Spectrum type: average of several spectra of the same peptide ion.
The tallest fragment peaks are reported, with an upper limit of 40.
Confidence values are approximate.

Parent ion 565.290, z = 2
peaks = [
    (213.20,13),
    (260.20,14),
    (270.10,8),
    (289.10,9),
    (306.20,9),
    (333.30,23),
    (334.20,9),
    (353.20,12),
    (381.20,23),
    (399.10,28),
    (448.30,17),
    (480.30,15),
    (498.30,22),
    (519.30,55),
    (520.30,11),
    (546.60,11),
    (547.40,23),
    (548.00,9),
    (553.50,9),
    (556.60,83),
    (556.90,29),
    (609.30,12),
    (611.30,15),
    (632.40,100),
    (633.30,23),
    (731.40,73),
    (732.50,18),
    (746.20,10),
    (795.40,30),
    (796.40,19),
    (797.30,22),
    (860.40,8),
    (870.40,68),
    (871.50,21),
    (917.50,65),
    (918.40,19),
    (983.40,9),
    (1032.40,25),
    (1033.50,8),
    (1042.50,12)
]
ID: PDGEVIADSVK [99%]
PTMs: none | Share of listed intensity explained: 70% | Bond coverage: 9 of 10 | Order not shown by the fragments: S9-V10
Assignments:
y_6 632.40
precursor-H2O^2+ 556.60
y_7 731.40
y_9 917.50
y_5 519.30
b_4 399.10
y_10 1032.40
y_6 iso1 633.30
y_3 333.30
b_4-H2O 381.20
b_5 498.30
b_8 797.30
y_9 iso1 918.40
y_7 iso1 732.50
y_4 448.30
b_6 611.30
b_5-H2O 480.30
y_5^2+ 260.20
b_2 213.20
y_5 iso1 520.30
b_10 983.40
y_10 iso1 1033.50
b_3 270.10
y_8 860.40

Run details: The sample originates from Rattus norvegicus. These are CID spectra. The fragment scans are low resolution (about ±0.5 m/z).